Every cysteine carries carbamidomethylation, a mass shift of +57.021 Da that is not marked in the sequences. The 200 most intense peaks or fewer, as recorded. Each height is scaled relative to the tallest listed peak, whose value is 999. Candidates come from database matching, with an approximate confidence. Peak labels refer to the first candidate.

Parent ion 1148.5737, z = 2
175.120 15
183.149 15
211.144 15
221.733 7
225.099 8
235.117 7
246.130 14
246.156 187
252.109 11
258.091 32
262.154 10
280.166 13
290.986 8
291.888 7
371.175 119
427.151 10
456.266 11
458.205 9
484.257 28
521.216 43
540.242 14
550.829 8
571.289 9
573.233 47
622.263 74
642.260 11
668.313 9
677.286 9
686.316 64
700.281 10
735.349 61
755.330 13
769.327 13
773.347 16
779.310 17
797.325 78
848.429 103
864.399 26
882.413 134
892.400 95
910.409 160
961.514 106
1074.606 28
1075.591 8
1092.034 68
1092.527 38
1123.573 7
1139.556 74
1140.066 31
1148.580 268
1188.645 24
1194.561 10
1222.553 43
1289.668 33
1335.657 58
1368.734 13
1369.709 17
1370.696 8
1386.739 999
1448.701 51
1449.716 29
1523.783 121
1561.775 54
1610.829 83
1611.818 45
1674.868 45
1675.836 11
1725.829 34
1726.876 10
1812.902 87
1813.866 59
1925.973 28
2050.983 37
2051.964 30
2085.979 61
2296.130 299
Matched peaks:
  1386.739 y12
  2296.130 precursor
  1148.580 precursor 2+
  246.156 y2
  910.409 b8
  882.413 a8
  1523.783 y13
  371.175 b3
  961.514 y8
  848.429 y7
  892.400 b8-H2O
  1812.902 y16
  1610.829 y14
  622.263 y5
  1139.556 precursor-H2O 2+
  1092.034 y19 2+
  686.316 b6
  735.349 y6
  2085.979 y18
  1335.657 b12
  1561.775 b14
  1448.701 b13
  573.233 PCISD internal
  1674.868 b15
  521.216 y4
  1222.553 b11
  1092.527 y19 2+ M+1
  2050.983 b18
  1725.829 y15
  1289.668 y11
  258.091 PC internal
  1140.066 precursor-H2O 2+ M+1
  1449.716 b13 M+1
  484.257 b4
  1925.973 y17
  1074.606 y9
  1188.645 y10
  1369.709 y12-NH3
  773.347 b7
  175.120 y1
  183.149 a2
  211.144 b2
  1368.734 y12-H2O
  755.330 b7-H2O
  456.266 a4
  1194.561 a11
  458.205 PCIS internal
  668.313 b12 2+
  571.289 b5
  225.099 SH internal
  235.117 HP internal
Best match: IPCISDSHPTNIILLTCDAR 0.99
PTMs: only the fixed ones
Theoretical neutral mass: 2295.1351 Da
Explained intensity: 90%
Cleavages seen: 18 of 19
Observed mass: 2295.133 Da
Order taken from the database: C17-D18

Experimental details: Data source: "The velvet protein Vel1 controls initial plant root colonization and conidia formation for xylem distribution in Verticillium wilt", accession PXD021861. Material from Verticillium dahliae JR2 was analysed. Conditions of this sample: strain: JR2; material: mycelium; medium: potato dextrose medium; time: 72 h growth; extract: GFP-Trap affinity pull-down. Digestion enzyme: trypsin. Spectra were acquired on Q Exactive HF. Note that fragments of known charge are reported as if singly charged.